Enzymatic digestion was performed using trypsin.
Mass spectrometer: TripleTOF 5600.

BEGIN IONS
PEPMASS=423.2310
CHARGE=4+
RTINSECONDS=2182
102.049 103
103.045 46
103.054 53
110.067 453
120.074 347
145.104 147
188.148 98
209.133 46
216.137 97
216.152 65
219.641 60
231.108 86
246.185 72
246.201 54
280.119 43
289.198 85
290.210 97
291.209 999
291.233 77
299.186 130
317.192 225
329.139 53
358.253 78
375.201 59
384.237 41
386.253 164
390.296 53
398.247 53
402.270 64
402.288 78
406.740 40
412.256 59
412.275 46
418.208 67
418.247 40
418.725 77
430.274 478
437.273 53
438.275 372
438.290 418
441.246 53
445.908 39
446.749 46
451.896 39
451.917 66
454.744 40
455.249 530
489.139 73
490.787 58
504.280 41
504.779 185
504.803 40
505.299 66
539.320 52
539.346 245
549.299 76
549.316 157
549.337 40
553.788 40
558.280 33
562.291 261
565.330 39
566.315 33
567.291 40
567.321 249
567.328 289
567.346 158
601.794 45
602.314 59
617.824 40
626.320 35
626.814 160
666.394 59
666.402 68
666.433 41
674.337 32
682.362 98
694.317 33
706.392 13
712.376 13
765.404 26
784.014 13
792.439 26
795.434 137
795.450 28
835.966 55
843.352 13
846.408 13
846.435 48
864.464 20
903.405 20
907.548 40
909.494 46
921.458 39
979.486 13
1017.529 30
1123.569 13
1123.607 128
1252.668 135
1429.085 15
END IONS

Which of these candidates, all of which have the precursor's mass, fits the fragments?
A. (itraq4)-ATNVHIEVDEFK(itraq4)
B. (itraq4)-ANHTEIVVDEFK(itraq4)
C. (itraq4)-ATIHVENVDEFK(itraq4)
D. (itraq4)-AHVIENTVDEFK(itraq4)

C

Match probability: 0.99
Assignments:
291.209	y1
438.290	y2
219.641	y2++
567.328	y3
682.362	y4
317.192	b2
430.274	b3
567.346	b4
666.402	b5
795.450	b6
909.494	b7
455.249	b7++
504.779	b8++
1123.569	b9
562.291	b9++
626.814	b10++
549.316	y3-H2O
299.186	b2-H2O
412.275	b3-H2O
549.337	b4-H2O
553.788	b9-NH3++
617.824	b10-H2O++
188.148	a1
289.198	a2
402.288	a3
418.725	parent-H2O++++